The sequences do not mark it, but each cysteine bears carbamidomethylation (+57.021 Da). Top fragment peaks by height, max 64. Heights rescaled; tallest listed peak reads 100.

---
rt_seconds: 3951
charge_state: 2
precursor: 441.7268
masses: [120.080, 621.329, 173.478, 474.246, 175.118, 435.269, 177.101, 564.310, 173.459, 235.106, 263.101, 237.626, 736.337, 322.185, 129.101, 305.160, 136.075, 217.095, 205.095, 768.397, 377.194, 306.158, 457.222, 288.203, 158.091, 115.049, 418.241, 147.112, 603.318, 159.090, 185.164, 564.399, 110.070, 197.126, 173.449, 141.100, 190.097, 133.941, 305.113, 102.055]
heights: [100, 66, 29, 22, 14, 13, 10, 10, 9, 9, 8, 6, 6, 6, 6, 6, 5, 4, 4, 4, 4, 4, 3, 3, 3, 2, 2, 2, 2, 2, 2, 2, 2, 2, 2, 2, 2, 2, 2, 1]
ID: GGFGELFR
Match confidence: 99%
Not ruled out: n/a
Calculated mass: 881.4396 Da
Error: -0.6 ppm
Intensity explained: 64%
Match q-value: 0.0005
Neutral mass: 881.439 Da
Interpreted peaks: 102.055 is immonium E | 115.049 is b2 | 120.080 is immonium F | 158.091 is y1-NH3 | 175.118 is y1 | 177.101 is internal GF-CO | 205.095 is internal GF | 305.160 is y2-NH3 | 322.185 is y2 | 418.241 is y3-NH3 | 435.269 is y3 | 564.310 is y4 | 603.318 is y5-H2O | 621.329 is y5 | 768.397 is y6

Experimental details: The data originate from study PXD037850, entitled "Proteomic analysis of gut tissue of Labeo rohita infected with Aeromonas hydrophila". Sample organism: Labeo rohita. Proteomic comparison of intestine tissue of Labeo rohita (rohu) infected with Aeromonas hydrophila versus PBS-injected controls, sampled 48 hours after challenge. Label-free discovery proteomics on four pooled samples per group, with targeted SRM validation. Sample details: material: intestine tissue; treatment: vehicle (PBS injection); time: 48 hours post infection. Digestion enzyme: trypsin. Setup: Orbitrap Fusion, HCD.